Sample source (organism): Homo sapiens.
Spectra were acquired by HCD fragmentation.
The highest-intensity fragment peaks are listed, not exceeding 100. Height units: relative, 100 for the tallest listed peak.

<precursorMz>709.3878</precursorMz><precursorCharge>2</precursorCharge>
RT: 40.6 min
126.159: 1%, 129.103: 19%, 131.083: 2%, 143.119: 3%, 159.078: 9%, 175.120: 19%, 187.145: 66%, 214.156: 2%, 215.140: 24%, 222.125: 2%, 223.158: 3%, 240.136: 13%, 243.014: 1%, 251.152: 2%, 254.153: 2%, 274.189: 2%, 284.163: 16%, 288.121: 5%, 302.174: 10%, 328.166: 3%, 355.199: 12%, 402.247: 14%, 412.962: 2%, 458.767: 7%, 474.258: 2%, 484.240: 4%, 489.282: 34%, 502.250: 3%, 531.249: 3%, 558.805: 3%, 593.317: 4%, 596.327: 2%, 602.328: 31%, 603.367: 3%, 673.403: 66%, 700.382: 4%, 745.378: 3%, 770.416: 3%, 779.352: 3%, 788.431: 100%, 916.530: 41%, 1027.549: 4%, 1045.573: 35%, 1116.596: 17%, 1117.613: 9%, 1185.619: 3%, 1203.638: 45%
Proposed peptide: TLSAEKDALSGAVR
Reliability: 0.99
Modified residues: none; Molecular formula: C59H104N18O22; Explained intensity: 89%; From protein: Huntingtin-interacting protein 1-related protein (HIP1R, O75146); Protein's organism: Homo sapiens; Observed mass: 1416.761 Da; Order not fixed by the main ion series: T1-L2, A8-L9, G11-A12
Ion assignments: 175.120: y1, 274.189: y2, 402.247: y4, 489.282: y5, 673.403: y7, 788.431: y8, 916.530: y9, 458.767: y9²⁺, 1045.573: y10, 1116.596: y11, 558.805: y11²⁺, 1203.638: y12, 602.328: y12²⁺, 215.140: b2, 302.174: b3, 502.250: b5, 745.378: b7, 770.416: y8-H2O, 1027.549: y10-H2O, 1185.619: y12-H2O, 593.317: y12-H2O²⁺, 284.163: b3-H2O, 355.199: b4-H2O, 484.240: b5-H2O, 187.145: a2, 474.258: a5, 700.382: precursor-H2O²⁺, 131.083: SA-CO internal, 159.078: SA internal, 288.121: SAE internal